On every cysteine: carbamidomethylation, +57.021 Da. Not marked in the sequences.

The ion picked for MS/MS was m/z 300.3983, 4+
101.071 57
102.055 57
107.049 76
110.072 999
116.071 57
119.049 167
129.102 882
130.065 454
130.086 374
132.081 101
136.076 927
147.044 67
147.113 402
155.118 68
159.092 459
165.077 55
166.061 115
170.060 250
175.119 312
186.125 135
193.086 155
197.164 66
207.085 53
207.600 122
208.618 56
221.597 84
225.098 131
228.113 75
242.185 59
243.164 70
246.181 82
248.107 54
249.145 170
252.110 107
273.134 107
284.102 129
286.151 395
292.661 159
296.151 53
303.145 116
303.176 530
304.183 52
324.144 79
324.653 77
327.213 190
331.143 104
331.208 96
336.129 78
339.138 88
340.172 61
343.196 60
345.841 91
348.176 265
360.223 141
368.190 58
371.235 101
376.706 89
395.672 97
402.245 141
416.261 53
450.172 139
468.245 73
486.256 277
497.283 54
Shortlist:
1. YHWQSHNVK (99%)
Elemental formula: C55H75N17O14 | Error: -3.2 ppm | Share of listed intensity explained: 47% | Bond coverage: 6 of 8 | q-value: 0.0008
Assignments: 101.071 [Q immonium], 110.072 [H immonium], 129.102 [y(1)-H2O], 130.086 [y(1)-NH3], 136.076 [Y immonium], 147.113 [y(1)], 159.092 [W immonium], 246.181 [y(2)], 249.145 [y(4)++], 273.134 [a(2)], 292.661 [y(5)++], 339.138 [int SHN], 343.196 [y(3)-NH3], 345.841 [y(8)+++], 348.176 [y(6)-NH3++], 360.223 [y(3)], 497.283 [y(4)]

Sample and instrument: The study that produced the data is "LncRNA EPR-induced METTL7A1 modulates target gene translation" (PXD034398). The sample analysed here came from Mus musculus. Enzyme: trypsin. The data come from Q Exactive.